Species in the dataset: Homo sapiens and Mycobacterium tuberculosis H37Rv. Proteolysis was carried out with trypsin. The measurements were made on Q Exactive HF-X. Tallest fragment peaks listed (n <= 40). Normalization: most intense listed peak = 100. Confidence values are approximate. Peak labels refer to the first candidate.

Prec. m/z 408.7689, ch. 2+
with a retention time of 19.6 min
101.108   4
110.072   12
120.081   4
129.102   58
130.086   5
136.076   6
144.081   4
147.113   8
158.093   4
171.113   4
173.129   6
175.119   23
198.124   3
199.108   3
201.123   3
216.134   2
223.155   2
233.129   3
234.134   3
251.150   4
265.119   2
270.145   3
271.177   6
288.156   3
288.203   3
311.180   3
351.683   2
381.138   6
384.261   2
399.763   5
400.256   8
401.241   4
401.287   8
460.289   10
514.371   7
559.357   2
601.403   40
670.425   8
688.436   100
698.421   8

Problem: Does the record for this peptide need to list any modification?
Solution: No, there is none to report.

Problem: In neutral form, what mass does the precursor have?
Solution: Multiplying (m/z − 1.00728) by 2 gives a neutral mass of 815.523 Da.

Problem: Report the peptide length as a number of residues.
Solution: 7 amino acid residues.

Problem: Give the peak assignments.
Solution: 688.436 (y6), 601.403 (y5), 175.119 (y1), 400.256 (prec-NH3^2+), 670.425 (y6-H2O), 401.287 (y3), 514.371 (y4), 271.177 (y2-NH3), 173.129 (internal SI-CO), 399.763 (prec-H2O^2+), 158.093 (y1-NH3), 401.241 (internal SSII), 101.108 (a1), 288.156 (internal SSI), 198.124 (b2-H2O), 201.123 (internal SI), 199.108 (b2-NH3), 270.145 (internal SSI-H2O), 288.203 (y2), 216.134 (b2), 384.261 (y3-NH3)

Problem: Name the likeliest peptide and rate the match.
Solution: KSSIIIR [0.90]

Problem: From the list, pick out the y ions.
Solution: y1, y2, y3, y4, y5 and y6.

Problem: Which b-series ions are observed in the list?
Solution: b2.

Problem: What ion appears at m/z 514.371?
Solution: The peak at m/z 514.371 is y4: the last 4 residues (IIIR), charge 1+.

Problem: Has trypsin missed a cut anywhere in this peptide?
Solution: Missed after K1; count 1.